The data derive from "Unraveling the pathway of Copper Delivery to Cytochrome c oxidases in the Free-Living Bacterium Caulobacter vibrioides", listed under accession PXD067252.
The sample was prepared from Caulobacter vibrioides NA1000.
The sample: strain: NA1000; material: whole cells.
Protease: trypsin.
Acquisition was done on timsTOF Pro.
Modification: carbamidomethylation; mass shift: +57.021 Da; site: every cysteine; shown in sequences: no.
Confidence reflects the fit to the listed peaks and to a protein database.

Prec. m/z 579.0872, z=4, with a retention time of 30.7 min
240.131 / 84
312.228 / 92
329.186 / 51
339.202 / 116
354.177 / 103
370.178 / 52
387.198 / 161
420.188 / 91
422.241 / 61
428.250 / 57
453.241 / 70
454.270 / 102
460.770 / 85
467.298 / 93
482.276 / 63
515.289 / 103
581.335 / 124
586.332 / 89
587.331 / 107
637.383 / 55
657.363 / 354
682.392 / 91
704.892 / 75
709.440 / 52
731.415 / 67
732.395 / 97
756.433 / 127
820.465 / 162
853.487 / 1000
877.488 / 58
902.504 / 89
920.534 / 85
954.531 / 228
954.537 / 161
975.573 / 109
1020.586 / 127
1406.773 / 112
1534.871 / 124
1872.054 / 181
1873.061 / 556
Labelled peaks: b(3) at 312.23 | y(6)^2 at 329.19 | internal PAAV at 339.20 | internal PGAQ at 354.18 | y(3) at 387.20 | internal PAAVK at 467.30 | y(4) at 515.29 | y(5) at 586.33 | y(6) at 657.36 | y(7) at 756.43 | b(17)-NH3^2 at 820.47 | y(8) at 853.49 | y(9) at 954.54 | y(14) at 1406.77 | y(15) at 1534.87 | y(19) at 1873.06
Suggested sequence: VVLEPAAVKPGAQVTPVAAKPDR
Estimated probability: 99%
Chemical formula: C104H177N29O30 | Intensity explained: 61% | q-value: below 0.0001 | Source protein: RND family efflux transporter, MFP subunit (CCNA_00979, A0A0H3C6V7) | Measured neutral mass: 2312.320 Da | Order taken from the database: V1-L3, P5-V8, P10-V14, P21-R23